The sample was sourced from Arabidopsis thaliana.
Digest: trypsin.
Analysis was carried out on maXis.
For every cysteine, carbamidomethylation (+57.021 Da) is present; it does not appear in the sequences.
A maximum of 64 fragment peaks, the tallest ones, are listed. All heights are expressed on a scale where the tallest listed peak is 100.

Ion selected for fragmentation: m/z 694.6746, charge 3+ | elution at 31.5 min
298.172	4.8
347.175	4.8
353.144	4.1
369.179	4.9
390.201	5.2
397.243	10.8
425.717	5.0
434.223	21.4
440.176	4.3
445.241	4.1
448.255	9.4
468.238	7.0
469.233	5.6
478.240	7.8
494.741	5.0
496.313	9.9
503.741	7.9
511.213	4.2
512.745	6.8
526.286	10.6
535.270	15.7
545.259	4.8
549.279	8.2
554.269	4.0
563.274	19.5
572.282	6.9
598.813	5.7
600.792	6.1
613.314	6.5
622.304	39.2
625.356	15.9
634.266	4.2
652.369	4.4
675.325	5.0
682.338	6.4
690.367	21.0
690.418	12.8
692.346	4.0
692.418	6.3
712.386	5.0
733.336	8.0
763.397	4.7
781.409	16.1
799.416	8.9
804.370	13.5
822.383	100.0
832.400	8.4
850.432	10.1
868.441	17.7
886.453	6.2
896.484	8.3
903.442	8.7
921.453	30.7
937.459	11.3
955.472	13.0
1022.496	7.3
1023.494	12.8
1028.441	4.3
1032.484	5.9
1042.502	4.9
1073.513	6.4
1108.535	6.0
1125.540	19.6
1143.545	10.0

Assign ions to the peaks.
[(434.223, "y4"), (535.270, "y5"), (622.304, "y6"), (347.175, "y7^2"), (822.383, "y8"), (921.453, "y9"), (1022.496, "y10"), (298.172, "b3"), (397.243, "b4"), (496.313, "b5"), (625.356, "b6"), (712.386, "b7"), (799.416, "b8"), (886.453, "b9"), (675.325, "y7-H2O"), (804.370, "y8-H2O"), (903.442, "y9-H2O"), (781.409, "b8-H2O"), (868.441, "b9-H2O"), (955.472, "b10-H2O"), (1042.502, "b11-H2O"), (1143.545, "b12-H2O"), (526.286, "int. PTVVE"), (613.314, "int. PTVVES")]

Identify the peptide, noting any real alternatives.
VPTVVESSSSSTVEASTSAEK
Estimated confidence: confident, 99%

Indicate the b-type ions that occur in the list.
b3, b4, b5, b6, b7, b8 and b9.

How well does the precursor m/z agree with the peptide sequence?
Theoretical m/z = 694.6743, thus error = +0.4 ppm.

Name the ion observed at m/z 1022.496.
The annotation at m/z 1022.496 is y10, which stands for the last 10 residues (TVEASTSAEK), charge 1+.

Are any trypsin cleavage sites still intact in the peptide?
Zero missed sites.